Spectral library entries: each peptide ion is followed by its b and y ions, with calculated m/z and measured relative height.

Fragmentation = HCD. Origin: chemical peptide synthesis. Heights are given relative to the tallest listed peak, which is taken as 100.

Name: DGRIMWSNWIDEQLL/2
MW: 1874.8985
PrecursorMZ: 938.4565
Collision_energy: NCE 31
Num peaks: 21
132.102 21 y1+
245.186 50 y2+
329.157 24 b3+
373.245 11 y3+
442.241 22 b4+
480.721 4 b8++
573.281 69 b5+
573.761 35 b9++
630.303 8 b10++
687.817 15 b11++
752.338 12 b12++
759.361 79 b6+
816.367 6 b13++
846.393 30 b7+
872.909 20 b14++
960.436 100 b8+
1146.515 100 b9+
1259.599 96 b10+
1374.626 52 b11+
1503.669 39 b12+
1631.727 19 b13+

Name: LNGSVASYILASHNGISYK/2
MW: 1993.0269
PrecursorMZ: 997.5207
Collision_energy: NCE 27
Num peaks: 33
147.113 6 y1+
228.134 9 b2+
285.156 8 b3+
310.176 13 y2+
372.188 10 b4+
397.208 38 y3+
471.256 4 b5+
510.292 4 y4+
542.293 6 b6+
567.314 11 y5+
681.357 19 y6+
726.878 7 y13++
762.396 22 y14++
792.389 11 b8+
811.930 13 y15++
818.416 25 y7+
855.446 8 y16++
883.957 47 y17++
905.448 80 y8+
940.979 26 y18++
976.485 89 y9+
1018.557 8 b10+
1089.569 100 y10+
1202.653 71 y11+
1313.685 5 b13+
1365.716 51 y12+
1427.728 6 b14+
1452.748 80 y13+
1523.785 76 y14+
1597.833 23 b16+
1622.854 13 y15+
1684.865 5 b17+
1766.907 6 y17+

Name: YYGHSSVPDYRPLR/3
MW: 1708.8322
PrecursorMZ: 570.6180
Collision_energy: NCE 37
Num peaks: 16
175.119 8 y1+
327.134 2 b2+
352.714 100 y5++
385.256 10 y3+
458.754 7 y7++
508.288 2 y8++
521.214 2 b4+
551.804 9 y9++
595.320 30 y10++
608.246 1 b5+
663.849 4 y11++
692.360 15 y12++
704.420 6 y5+
773.892 3 y13++
794.347 2 b7+
916.500 4 y7+

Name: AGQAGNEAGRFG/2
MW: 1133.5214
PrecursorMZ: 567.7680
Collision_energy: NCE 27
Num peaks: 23
129.066 9 b2+
223.108 7 y2+
257.124 51 b3+
328.162 22 b4+
379.209 4 y3+
385.183 5 b5+
436.230 26 y4+
439.709 2 y9++
456.718 5 b10++
499.226 3 b6+
503.739 12 y10++
507.267 37 y5+
530.252 3 b11++
532.249 6 y11++
628.269 4 b7+
636.310 27 y6+
699.306 2 b8+
750.353 25 y7+
807.374 100 y8+
878.411 83 y9+
912.428 6 b10+
1006.470 2 y10+
1063.492 1 y11+

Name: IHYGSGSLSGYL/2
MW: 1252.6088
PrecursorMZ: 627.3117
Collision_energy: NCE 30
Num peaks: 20
132.102 37 y1+
251.150 19 b2+
295.165 44 y2+
351.664 3 b7++
352.187 5 y3+
408.206 3 b8++
414.214 16 b3+
439.219 6 y4+
451.722 6 b9++
471.235 15 b4+
480.233 6 b10++
558.267 3 b5+
561.764 5 b11++
615.289 4 b6+
702.321 28 b7+
815.405 22 b8+
902.437 23 b9+
959.458 100 b10+
1003.473 5 y10+
1122.521 24 b11+